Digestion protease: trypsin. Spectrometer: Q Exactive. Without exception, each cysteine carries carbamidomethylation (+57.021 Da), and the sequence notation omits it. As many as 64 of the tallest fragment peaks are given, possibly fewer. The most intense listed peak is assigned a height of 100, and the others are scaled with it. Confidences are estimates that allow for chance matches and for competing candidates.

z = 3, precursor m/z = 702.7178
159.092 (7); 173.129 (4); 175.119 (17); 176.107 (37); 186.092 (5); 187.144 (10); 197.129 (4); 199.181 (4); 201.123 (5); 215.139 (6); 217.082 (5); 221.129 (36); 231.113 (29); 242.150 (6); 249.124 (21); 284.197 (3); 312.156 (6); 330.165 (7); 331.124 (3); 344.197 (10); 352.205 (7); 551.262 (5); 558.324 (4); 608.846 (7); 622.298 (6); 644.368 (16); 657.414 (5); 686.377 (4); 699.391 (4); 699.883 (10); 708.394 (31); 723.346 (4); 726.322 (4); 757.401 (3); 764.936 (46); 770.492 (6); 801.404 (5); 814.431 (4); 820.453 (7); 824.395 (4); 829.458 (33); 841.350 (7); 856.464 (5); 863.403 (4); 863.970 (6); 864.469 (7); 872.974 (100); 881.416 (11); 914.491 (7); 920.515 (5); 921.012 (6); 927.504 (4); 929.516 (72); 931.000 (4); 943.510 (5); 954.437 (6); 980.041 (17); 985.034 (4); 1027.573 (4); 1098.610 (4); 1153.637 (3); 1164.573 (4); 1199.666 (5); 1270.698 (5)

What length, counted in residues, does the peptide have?
Peptide length = 18 residues.

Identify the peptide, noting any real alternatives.
FTLSEIQATAILDMQLRR 0.99

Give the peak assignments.
internal LS-CO 173.13 | y_1 175.12 | internal TL-CO 187.14 | internal TL-H2O 197.13 | internal LS 201.12 | internal TL 215.14 | internal SE 217.08 | a_2 221.13 | b_2-H2O 231.11 | internal IQ 242.15 | b_2 249.12 | internal LSE-H2O 312.16 | internal LSE 330.17 | b_3-H2O 344.20 | y_5^2 352.21 | y_9^2 558.32 | y_10^2 608.85 | y_11^2 644.37 | y_5-NH3 686.38 | y_12-H2O^2 699.39 | y_12-NH3^2 699.88 | y_12^2 708.39 | y_13^2 764.94 | y_14-H2O^2 820.45 | y_14^2 829.46 | y_15-H2O^2 863.97 | y_15-H2O^2 isotope 864.47 | y_15^2 872.97 | y_7-NH3 914.49 | y_16-H2O^2 920.52 | y_16-H2O^2 isotope 921.01 | y_16^2 929.52 | y_17^2 980.04 | y_8-NH3 1027.57 | y_9-NH3 1098.61 | y_10-NH3 1199.67 | b_12-H2O 1270.70